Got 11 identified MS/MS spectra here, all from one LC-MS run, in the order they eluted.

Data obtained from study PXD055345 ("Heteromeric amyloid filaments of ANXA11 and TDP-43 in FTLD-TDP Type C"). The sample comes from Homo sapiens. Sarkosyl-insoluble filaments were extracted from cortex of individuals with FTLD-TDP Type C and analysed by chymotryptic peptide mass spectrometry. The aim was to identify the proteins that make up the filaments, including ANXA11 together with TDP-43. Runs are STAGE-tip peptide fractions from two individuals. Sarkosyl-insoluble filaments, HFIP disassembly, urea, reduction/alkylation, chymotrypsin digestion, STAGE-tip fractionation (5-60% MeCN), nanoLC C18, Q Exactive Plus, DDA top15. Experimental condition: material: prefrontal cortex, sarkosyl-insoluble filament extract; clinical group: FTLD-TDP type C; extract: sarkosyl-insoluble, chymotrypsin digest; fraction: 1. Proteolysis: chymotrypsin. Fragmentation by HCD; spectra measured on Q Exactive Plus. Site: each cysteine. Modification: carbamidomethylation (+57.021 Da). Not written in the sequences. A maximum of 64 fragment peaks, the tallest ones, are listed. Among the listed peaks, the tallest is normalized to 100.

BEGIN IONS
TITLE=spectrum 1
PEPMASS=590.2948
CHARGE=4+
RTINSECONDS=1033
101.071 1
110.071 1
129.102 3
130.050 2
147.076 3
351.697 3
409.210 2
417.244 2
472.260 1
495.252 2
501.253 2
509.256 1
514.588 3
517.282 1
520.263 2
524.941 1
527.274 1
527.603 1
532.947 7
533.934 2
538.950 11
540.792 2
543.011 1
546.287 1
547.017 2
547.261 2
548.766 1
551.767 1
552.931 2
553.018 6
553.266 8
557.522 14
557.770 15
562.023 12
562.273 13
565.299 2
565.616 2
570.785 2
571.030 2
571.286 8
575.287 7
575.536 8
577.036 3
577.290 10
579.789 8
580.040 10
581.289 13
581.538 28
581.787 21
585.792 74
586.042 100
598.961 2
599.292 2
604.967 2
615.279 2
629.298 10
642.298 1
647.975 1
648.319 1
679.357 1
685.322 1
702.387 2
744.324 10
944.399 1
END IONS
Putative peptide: GASRAADDAERERRDREERL
ID confidence: 90%
Annotation: 417.244 [y3], 546.287 [y4], 702.387 [y5], 351.697 [y5^2], 409.210 [y6^2], 472.260 [y10^3], 538.950 [y12^3], 577.290 [y13^3], 629.298 [b7], 744.324 [b8], 944.399 [b10], 615.279 [b12^2], 514.588 [b14^3], 552.931 [b15^3], 604.967 [b16^3], 647.975 [b17^3], 101.071 [a2], 585.792 [precursor-H2O^4], 586.042 [precursor-NH3^4]

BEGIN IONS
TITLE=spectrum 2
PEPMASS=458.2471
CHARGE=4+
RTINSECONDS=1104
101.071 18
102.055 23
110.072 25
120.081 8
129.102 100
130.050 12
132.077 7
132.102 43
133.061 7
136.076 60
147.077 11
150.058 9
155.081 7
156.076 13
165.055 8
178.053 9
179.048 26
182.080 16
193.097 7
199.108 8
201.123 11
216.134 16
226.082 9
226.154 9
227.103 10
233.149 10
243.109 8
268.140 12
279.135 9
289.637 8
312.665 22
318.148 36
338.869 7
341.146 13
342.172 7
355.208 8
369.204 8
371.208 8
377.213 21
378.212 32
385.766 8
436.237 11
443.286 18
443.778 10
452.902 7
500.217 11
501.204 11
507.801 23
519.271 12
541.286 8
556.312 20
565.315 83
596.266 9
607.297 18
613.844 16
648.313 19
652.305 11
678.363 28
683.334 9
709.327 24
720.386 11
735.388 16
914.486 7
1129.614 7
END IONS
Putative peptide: SKKKKAVDEDPENQTL
ID confidence: 99%
Annotation: 132.102 [y1], 233.149 [y2], 216.134 [b2], 385.766 [b7^2], 443.286 [b8^2], 507.801 [b9^2], 338.869 [b9^3], 1129.614 [b10], 565.315 [b10^2], 377.213 [b10^3], 613.844 [b11^2], 678.363 [b12^2], 735.388 [b13^2], 683.334 [y6-H2O], 199.108 [b2-NH3], 556.312 [b10-H2O^2], 341.146 [PEN internal], 101.071 [imm(Q)], 102.055 [imm(E)]

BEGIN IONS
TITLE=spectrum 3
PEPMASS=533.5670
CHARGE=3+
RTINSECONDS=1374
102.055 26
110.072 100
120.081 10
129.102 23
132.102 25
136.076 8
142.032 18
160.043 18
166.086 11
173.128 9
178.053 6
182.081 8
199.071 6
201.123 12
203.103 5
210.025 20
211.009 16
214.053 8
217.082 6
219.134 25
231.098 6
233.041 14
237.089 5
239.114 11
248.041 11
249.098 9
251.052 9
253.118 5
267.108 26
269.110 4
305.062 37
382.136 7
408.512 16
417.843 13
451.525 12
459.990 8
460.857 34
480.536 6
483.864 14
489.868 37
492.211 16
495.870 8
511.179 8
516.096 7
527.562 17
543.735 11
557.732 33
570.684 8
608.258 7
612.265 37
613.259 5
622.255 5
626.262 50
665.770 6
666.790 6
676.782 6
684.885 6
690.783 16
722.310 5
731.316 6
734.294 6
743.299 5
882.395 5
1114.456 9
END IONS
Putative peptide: HEDETTNRMHESL
ID confidence: 99%
Annotation: 132.102 [y1], 219.134 [y2], 666.790 [y11^2], 731.316 [y12^2], 267.108 [b2], 382.136 [b3], 511.179 [b4], 492.211 [b8^2], 1114.456 [b9], 557.732 [b9^2], 626.262 [b10^2], 690.783 [b11^2], 734.294 [b12^2], 201.123 [y2-H2O], 722.310 [y12-H2O^2], 249.098 [b2-H2O], 239.114 [a2], 527.562 [precursor-H2O^3], 199.071 [ES-H2O internal], 203.103 [TT internal], 217.082 [ES internal], 231.098 [ET internal], 102.055 [imm(E)], 110.072 [imm(H)]

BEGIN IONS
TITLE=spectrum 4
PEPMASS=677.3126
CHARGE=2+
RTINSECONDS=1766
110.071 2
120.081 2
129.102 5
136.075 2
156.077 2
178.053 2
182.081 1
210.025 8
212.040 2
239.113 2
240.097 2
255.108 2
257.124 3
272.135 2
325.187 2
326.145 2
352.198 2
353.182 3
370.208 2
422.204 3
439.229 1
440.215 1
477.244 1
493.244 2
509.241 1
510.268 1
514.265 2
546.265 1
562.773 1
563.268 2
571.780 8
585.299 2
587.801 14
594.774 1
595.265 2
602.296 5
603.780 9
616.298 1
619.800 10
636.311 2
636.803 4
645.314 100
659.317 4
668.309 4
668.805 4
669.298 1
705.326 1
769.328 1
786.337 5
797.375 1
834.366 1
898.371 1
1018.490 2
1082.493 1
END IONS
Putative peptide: DRAIEM(ox)ERGNF
ID confidence: 99%
Annotation: 769.328 [y6], 898.371 [y7], 1082.493 [y9], 619.800 [y10^2], 272.135 [b2], 585.299 [b5], 509.241 [b8^2], 594.774 [b10^2], 705.326 [y6-CH4SO], 1018.490 [y9-CH4SO], 587.801 [y10-CH4SO^2], 255.108 [b2-NH3], 326.145 [b3-NH3], 439.229 [b4-NH3], 797.375 [b7-CH4SO], 645.314 [precursor-CH4SO^2], 668.309 [precursor-H2O^2], 668.805 [precursor-NH3^2], 120.081 [imm(F)]

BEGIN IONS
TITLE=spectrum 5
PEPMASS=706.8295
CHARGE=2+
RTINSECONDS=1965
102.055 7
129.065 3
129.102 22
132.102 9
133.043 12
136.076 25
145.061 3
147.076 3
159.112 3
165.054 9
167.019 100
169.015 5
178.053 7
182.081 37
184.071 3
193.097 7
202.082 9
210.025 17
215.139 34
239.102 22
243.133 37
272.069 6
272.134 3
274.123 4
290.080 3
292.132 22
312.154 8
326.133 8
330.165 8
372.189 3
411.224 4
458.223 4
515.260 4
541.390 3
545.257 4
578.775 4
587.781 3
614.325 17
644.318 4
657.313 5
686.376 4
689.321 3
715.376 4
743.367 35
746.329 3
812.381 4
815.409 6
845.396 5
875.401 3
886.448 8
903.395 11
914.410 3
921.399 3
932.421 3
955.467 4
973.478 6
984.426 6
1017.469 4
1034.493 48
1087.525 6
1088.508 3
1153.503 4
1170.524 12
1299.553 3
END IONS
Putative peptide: IESVKEEASNSGY
ID confidence: 99%
Annotation: 182.081 [y1], 239.102 [y2], 326.133 [y3], 984.426 [y9], 1170.524 [y11], 1299.553 [y12], 243.133 [b2], 330.165 [b3], 686.376 [b6], 815.409 [b7], 886.448 [b8], 973.478 [b9], 1087.525 [b10], 587.781 [b11^2], 1153.503 [y11-NH3], 312.154 [b3-H2O], 411.224 [b4-H2O], 955.467 [b9-H2O], 578.775 [b11-H2O^2], 215.139 [a2], 458.223 [KEEA internal], 102.055 [imm(E)], 136.076 [imm(Y)]

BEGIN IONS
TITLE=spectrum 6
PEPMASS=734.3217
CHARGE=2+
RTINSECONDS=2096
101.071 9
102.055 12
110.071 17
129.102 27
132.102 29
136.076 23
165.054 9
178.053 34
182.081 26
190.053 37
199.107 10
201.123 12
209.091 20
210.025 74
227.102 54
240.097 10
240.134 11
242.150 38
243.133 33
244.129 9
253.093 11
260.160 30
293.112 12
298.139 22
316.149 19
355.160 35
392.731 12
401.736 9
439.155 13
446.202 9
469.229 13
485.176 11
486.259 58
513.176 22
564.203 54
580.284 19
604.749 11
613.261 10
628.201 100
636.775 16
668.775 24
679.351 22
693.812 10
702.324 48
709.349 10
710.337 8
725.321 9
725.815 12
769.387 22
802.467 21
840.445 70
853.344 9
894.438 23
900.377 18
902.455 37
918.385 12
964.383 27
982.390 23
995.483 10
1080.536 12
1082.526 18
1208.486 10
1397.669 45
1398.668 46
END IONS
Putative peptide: (ac)-M(ox)EGHDPKEPEQL
ID confidence: 99%
Annotation: 132.102 [y1], 260.160 [y2], 486.259 [y4], 840.445 [y7], 190.053 [b1], 513.176 [b4], 628.201 [b5], 853.344 [b7], 982.390 [b8], 1208.486 [b10], 604.749 [b10^2], 668.775 [b11^2], 242.150 [y2-H2O], 243.133 [y2-NH3], 469.229 [y4-NH3], 564.203 [b5-CH4SO], 964.383 [b8-H2O], 702.324 [precursor-CH4SO^2], 725.321 [precursor-H2O^2], 725.815 [precursor-NH3^2], 355.160 [PEQ internal], 439.155 [EGHD internal], 709.349 [PKEPEQ internal], 101.071 [imm(Q)], 102.055 [imm(E)], 110.071 [imm(H)]

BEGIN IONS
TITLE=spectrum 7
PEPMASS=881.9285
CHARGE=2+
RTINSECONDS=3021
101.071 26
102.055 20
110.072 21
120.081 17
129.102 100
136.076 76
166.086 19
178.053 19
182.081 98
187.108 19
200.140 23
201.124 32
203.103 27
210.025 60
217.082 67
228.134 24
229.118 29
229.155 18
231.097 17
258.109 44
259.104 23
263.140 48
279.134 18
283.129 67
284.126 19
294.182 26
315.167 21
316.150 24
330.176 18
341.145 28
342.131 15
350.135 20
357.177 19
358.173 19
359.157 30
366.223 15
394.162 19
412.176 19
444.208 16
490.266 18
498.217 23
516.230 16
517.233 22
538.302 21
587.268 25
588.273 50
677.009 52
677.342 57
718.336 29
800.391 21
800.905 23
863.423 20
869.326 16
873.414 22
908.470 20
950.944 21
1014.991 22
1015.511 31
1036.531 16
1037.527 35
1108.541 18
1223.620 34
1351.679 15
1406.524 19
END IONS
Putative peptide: TDVGPENKPVSVQETY
ID confidence: 90%
Annotation: 182.081 [y1], 283.129 [y2], 412.176 [y3], 217.082 [b2], 316.150 [b3], 1037.527 [b10], 1223.620 [b12], 1351.679 [b13], 394.162 [y3-H2O], 873.414 [precursor-NH3^2], 284.126 [GPE internal], 315.167 [SVQ internal], 341.145 [PEN internal], 357.177 [VQE internal], 359.157 [QET internal], 444.208 [SVQE internal], 101.071 [imm(Q)], 102.055 [imm(E)], 136.076 [imm(Y)]

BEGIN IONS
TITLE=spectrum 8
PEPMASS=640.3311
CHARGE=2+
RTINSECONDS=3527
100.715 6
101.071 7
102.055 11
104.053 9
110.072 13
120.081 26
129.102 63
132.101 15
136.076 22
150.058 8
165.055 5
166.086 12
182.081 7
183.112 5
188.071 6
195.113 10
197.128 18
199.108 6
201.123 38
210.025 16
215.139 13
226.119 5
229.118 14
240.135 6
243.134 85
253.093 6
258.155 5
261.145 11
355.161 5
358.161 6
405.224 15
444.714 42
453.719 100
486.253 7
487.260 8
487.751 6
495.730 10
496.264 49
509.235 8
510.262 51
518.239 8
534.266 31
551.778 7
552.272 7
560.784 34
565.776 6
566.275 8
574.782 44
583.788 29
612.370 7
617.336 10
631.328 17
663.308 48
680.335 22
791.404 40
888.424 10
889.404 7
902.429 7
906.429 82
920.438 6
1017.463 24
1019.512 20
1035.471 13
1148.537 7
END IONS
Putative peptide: RTFEEKDIEL
ID confidence: 99%
Annotation: 132.101 [y1], 261.145 [y2], 258.155 [b2], 405.224 [b3], 534.266 [b4], 663.308 [b5], 791.404 [b6], 906.429 [b7], 453.719 [b7^2], 1019.512 [b8], 510.262 [b8^2], 574.782 [b9^2], 243.134 [y2-H2O], 888.424 [b7-H2O], 889.404 [b7-NH3], 444.714 [b7-H2O^2], 565.776 [b9-H2O^2], 631.328 [precursor-H2O^2], 201.123 [DI-CO internal], 229.118 [DI internal], 358.161 [DIE internal], 486.253 [EKDI internal], 102.055 [imm(E)], 120.081 [imm(F)], 566.275 [b9-H2O^2+i]

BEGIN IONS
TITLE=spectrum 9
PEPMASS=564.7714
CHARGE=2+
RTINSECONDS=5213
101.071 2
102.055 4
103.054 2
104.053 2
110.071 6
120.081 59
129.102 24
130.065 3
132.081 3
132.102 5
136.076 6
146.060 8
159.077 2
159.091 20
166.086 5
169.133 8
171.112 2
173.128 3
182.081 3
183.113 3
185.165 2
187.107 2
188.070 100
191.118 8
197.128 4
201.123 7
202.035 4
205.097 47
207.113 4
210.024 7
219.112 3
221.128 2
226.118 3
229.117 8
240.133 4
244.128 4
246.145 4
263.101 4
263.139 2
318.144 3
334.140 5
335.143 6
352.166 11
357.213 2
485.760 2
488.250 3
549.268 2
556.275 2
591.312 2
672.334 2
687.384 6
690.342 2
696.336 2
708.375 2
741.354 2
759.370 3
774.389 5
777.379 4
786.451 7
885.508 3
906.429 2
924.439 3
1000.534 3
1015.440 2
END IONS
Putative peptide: LDKMTTSFW
ID confidence: 99%
Annotation: 205.097 [y1], 352.166 [y2], 1015.440 [y8], 229.117 [b2], 357.213 [b3], 488.250 [b4], 690.342 [b6], 777.379 [b7], 924.439 [b8], 672.334 [b6-H2O], 759.370 [b7-H2O], 906.429 [b8-H2O], 201.123 [a2], 334.140 [MTT internal], 104.053 [imm(M)], 120.081 [imm(F)], 159.091 [imm(W)]

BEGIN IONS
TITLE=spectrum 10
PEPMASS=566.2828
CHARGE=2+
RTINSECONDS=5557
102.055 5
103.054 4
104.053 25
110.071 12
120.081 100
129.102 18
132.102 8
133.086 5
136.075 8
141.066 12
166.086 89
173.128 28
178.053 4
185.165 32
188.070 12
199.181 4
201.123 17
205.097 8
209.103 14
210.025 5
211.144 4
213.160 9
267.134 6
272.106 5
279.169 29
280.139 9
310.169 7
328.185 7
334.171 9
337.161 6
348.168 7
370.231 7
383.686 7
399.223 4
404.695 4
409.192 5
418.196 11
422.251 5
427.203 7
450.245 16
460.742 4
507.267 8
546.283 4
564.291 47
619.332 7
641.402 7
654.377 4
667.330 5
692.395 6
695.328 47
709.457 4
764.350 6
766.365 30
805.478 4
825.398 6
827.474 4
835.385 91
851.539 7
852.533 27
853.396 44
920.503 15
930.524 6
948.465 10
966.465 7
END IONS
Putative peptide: AHAGLGGMASIF
ID confidence: 99%
Annotation: 166.086 [y1], 279.169 [y2], 209.103 [b2], 280.139 [b3], 337.161 [b4], 450.245 [b5], 507.267 [b6], 564.291 [b7], 695.328 [b8], 348.168 [b8^2], 766.365 [b9], 383.686 [b9^2], 853.396 [b10], 427.203 [b10^2], 546.283 [b7-H2O], 835.385 [b10-H2O], 418.196 [b10-H2O^2], 948.465 [b11-H2O], 422.251 [a5], 667.330 [a8], 825.398 [a10], 173.128 [SI-CO internal], 201.123 [SI internal], 104.053 [imm(M)], 110.071 [imm(H)], 120.081 [imm(F)]
Probable second peptide in the scan: LVDIKPSLTF (2+), giving 213.160 [b2], 267.134 [y2], 328.185 [b3], 692.395 [y6], 805.478 [y7], 920.503 [y8]

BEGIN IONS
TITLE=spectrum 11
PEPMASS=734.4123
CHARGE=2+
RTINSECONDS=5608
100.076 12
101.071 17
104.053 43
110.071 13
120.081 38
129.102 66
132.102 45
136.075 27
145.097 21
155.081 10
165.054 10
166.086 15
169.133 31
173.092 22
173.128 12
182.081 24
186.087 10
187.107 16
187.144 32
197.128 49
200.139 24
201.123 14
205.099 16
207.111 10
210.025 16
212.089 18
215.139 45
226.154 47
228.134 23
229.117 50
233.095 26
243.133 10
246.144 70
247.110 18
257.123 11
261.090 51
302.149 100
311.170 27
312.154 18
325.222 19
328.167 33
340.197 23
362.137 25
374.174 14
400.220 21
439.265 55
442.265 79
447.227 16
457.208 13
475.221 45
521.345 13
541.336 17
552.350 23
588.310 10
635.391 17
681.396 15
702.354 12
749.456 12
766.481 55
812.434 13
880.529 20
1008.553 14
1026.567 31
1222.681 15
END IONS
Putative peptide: LTMEINPKVPVNL
ID confidence: 99%
Annotation: 132.102 [y1], 246.144 [y2], 442.265 [y4], 541.336 [y5], 766.481 [y7], 880.529 [y8], 215.139 [b2], 475.221 [b4], 588.310 [b5], 702.354 [b6], 1026.567 [b9], 1222.681 [b11], 228.134 [y2-H2O], 229.117 [y2-NH3], 749.456 [y7-NH3], 197.128 [b2-H2O], 328.167 [b3-H2O], 457.208 [b4-H2O], 1008.553 [b9-H2O], 187.144 [a2], 447.227 [a4], 205.099 [TM-CO internal], 226.154 [PK internal], 233.095 [TM internal], 243.133 [EI internal], 261.090 [ME internal], 311.170 [PVN internal], 325.222 [PKV internal], 340.197 [NPK internal], 362.137 [TME internal], 374.174 [MEI internal], 439.265 [NPKV internal], 521.345 [PKVPV internal], 635.391 [PKVPVN internal], 104.053 [imm(M)]